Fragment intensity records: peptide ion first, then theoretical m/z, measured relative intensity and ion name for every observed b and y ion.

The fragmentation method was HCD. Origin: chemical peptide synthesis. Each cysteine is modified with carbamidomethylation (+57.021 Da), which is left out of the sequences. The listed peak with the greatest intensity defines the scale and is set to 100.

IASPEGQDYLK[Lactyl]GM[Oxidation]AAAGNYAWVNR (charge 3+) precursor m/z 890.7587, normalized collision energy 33
175.119=35 = y1
185.128=33 = b2
272.160=10 = b3
289.162=19 = y2
388.230=26 = y3
498.256=4 = b5
555.277=3 = b6
574.310=38 = y4
637.817=3 = b11++
645.347=33 = y5
666.328=4 = b12++
683.336=7 = b7
775.364=4 = b14++
798.363=10 = b8
808.410=20 = y6
922.453=17 = y7
961.426=14 = b9
979.474=100 = y8
1050.512=96 = y9
1074.510=18 = b10
1121.549=53 = y10
1192.586=37 = y11
1331.648=10 = b12
1339.621=3 = y12
1396.643=13 = y13

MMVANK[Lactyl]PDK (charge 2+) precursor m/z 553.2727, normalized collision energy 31
147.113=27 = y1
262.140=5 = y2
263.088=85 = b2
359.193=54 = y3
362.157=18 = b3
422.232=10 = y7++
480.220=4 = b8++
547.237=2 = b5
559.309=19 = y4
673.352=32 = y5
744.389=90 = y6
747.353=3 = b6
843.457=100 = y7
974.498=10 = y8

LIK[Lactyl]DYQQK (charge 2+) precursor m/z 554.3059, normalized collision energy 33
147.113=14 = y1
227.175=13 = b2
275.171=9 = y2
403.230=4 = y3
427.292=4 = b3
441.222=7 = y6++
497.764=10 = y7++
566.293=22 = y4
681.320=38 = y5
705.382=2 = b5
881.436=100 = y6
994.520=11 = y7

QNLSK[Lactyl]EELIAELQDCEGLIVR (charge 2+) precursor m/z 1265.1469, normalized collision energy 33
175.119=100 = y1
274.187=18 = y2
356.193=17 = b3
443.225=23 = b4
557.377=29 = y5
601.814=16 = y10++

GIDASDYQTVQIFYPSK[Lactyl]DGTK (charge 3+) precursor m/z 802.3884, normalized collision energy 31
147.113=23 = y1
171.113=27 = b2
286.140=22 = b3
305.182=6 = y3
354.182=5 = y6++
357.177=6 = b4
402.709=25 = y7++
420.209=11 = y4
484.240=6 = y8++
559.236=1 = b6
620.325=1 = y5
707.357=19 = y6
722.299=8 = b7
804.410=100 = y7
951.405=3 = b9
967.473=35 = y8
1050.474=1 = b10
1050.992=1 = b18++
1114.542=33 = y9
1178.532=9 = b11
1227.626=10 = y10
1291.616=1 = b12
1355.684=3 = y11

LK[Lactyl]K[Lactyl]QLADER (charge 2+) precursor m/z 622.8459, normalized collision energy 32
175.119=16 = y1
304.162=63 = y2
314.207=45 = b2
321.695=1 = b4++
378.237=1 = b5++
419.188=12 = y3
466.246=5 = y7++
490.226=20 = y4
514.324=19 = b3
566.304=22 = y8++
603.310=29 = y5
642.382=6 = b4
731.368=45 = y6
755.466=3 = b5
826.503=1 = b6
931.484=100 = y7
941.530=1 = b7
1070.573=1 = b8
1131.600=6 = y8

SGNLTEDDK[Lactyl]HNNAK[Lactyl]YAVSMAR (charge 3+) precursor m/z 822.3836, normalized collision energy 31
145.061=12 = b2
175.119=21 = y1
246.156=4 = y2
259.104=100 = b3
372.188=22 = b4
377.197=5 = y3
464.229=32 = y4
473.235=13 = b5
563.297=30 = y5
585.257=5 = b10++
634.334=43 = y6
642.279=2 = b11++
699.300=5 = b12++
717.351=15 = y12++
734.819=3 = b13++
797.397=61 = y7
817.409=13 = y13++
874.923=11 = y14++
932.436=20 = y15++
996.958=28 = y16++
997.514=21 = y8
1032.448=1 = b9
1047.481=74 = y17++
1068.551=5 = y9
1104.024=14 = y18++
1182.594=20 = y10
1296.636=19 = y11
1433.695=3 = y12
1468.630=13 = b13

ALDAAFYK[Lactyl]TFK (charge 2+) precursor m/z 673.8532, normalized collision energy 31
147.113=25 = y1
185.128=93 = b2
294.181=18 = y2
300.155=100 = b3
371.193=30 = b4
395.229=40 = y3
442.230=11 = b5
453.242=4 = y6++
488.761=2 = y7++
527.266=3 = b9++
589.298=6 = b6
595.345=36 = y4
752.361=2 = b7
758.408=76 = y5
905.477=80 = y6
952.477=1 = b8
976.514=66 = y7
1047.551=37 = y8
1162.578=73 = y9
1275.662=1 = y10

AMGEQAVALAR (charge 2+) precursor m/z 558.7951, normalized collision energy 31
175.119=29 = y1
203.085=30 = b2
246.156=15 = y2
260.106=18 = b3
265.176=1 = y5++
359.240=14 = y3
364.724=3 = y7++
389.149=5 = b4
429.246=2 = y8++
430.277=40 = y4
457.756=1 = y9++
517.208=5 = b5
523.277=6 = y10++
529.346=41 = y5
588.245=1 = b6
600.383=56 = y6
728.441=52 = y7
758.350=1 = b8
857.484=10 = y8
871.434=1 = b9
914.505=100 = y9
942.471=2 = b10
1045.546=1 = y10

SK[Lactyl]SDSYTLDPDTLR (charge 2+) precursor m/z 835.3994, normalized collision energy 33
175.119=56 = y1
288.155=28 = b2
288.203=10 = y2
375.187=10 = b3
389.251=16 = y3
490.214=7 = b4
601.330=100 = y5
716.357=16 = y6
829.441=9 = y7
930.489=27 = y8
1093.552=11 = y9
1180.584=12 = y10
1382.643=36 = y12

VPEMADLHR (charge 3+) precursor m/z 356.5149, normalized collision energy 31
156.593=15 = y2++
175.119=77 = y1
197.128=11 = b2
213.135=100 = y3++
270.648=5 = y4++
306.167=10 = y5++
312.178=62 = y2
326.171=11 = b3
371.687=19 = y6++
425.262=39 = y3
436.208=9 = y7++
457.212=4 = b4
484.735=59 = y8++
528.249=1 = b5
540.289=33 = y4
611.326=50 = y5
643.276=11 = b6
742.366=71 = y6
871.409=27 = y7

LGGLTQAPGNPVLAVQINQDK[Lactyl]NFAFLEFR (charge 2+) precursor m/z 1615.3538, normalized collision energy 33
175.119=51 = y1
228.134=36 = b3
322.187=85 = y2
451.230=43 = y3
564.314=81 = y4
641.362=65 = b7
711.382=62 = y5
782.420=72 = y6
909.479=28 = b10
929.488=40 = y7
1043.531=60 = y8
1243.647=100 = y9
1358.674=34 = y10
1486.733=30 = y11
1600.775=89 = y12
1713.859=40 = y13
1841.918=61 = y14
1940.986=40 = y15

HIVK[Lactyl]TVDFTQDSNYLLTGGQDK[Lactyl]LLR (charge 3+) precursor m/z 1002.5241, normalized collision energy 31
175.119=39 = y1
251.150=16 = b2
288.203=19 = y2
350.219=9 = b3
401.287=18 = y3
451.259=1 = y7++
530.293=6 = y9++
550.335=15 = b4
557.301=10 = b9++
586.835=3 = y10++
601.403=13 = y4
621.330=1 = b10++
643.377=1 = y11++
651.382=1 = b5
678.843=24 = b11++
716.430=8 = y5
722.359=20 = b12++
750.451=30 = b6
779.381=6 = b13++
844.489=17 = y6
860.912=64 = b14++
865.478=11 = b7
882.960=3 = y15++
901.510=27 = y7
917.455=5 = b15++
958.532=78 = y8
1012.546=19 = b8
1024.520=1 = b17++
1059.579=100 = y9
1113.594=14 = b9
1172.663=53 = y10
1241.652=11 = b10
1285.747=30 = y11
1328.677=1 = y22++
1356.679=11 = b11
1359.685=1 = b23++
1443.711=5 = b12
1448.811=3 = y12
1557.754=9 = b13
1562.854=3 = y13
1649.886=1 = y14
1720.818=3 = b14
1764.913=1 = y15
1946.986=2 = b16